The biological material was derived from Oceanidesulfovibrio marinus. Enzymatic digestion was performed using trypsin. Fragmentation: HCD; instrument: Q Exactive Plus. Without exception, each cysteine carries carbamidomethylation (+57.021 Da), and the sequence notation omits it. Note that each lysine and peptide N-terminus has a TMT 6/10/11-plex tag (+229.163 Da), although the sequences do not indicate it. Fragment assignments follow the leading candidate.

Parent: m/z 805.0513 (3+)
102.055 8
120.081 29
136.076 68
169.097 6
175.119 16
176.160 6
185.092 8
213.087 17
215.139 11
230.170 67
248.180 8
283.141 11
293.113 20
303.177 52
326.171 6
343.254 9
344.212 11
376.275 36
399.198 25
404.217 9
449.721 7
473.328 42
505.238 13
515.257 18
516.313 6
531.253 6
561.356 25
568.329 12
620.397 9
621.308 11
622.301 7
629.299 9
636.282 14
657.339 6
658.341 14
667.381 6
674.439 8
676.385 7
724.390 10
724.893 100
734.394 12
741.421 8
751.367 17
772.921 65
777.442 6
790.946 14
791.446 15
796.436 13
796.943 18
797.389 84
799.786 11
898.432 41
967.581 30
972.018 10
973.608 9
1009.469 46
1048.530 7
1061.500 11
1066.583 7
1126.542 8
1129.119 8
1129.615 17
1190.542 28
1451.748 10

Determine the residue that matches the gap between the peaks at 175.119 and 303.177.
With a residue mass of 128.059, glutamine (Q) matches the gap of 128.058.

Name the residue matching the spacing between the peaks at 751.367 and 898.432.
Between the peaks lies a gap of 147.065, matching phenylalanine (F), for which the residue mass is 147.068.

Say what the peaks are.
175.119: y1; 303.177: y2; 515.257: y4; 629.299: y5; 797.389: y7; 399.198: y7++; 1009.469: y9; 505.238: y9++; 343.254: b1; 751.367: b4; 898.432: b5; 1061.500: b6; 1190.542: b7; 1126.542: b7-CH4SO; 283.141: internal-PAN; 102.055: Imm-E; 120.081: Imm-F; 136.076: Imm-Y; 230.170: cleaved tag

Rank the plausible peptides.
{"LM(ox)TCFYELTPDPANPDQR": 0.99}

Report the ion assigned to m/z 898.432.
Peak at m/z 898.432, assigned b5: the first 5 residues (LMTCF), charge 1+.

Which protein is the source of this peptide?
Alpha-D-glucose phosphate-specific phosphoglucomutase (E8L03_07770, A0ABX6NGV3), residues 22 to 39; the same sequence is also encoded elsewhere (other genes: 1).

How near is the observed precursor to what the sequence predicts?
The expected m/z is 805.0504, making the error +1.2 ppm.

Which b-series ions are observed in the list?
b1, b4, b5, b6 and b7.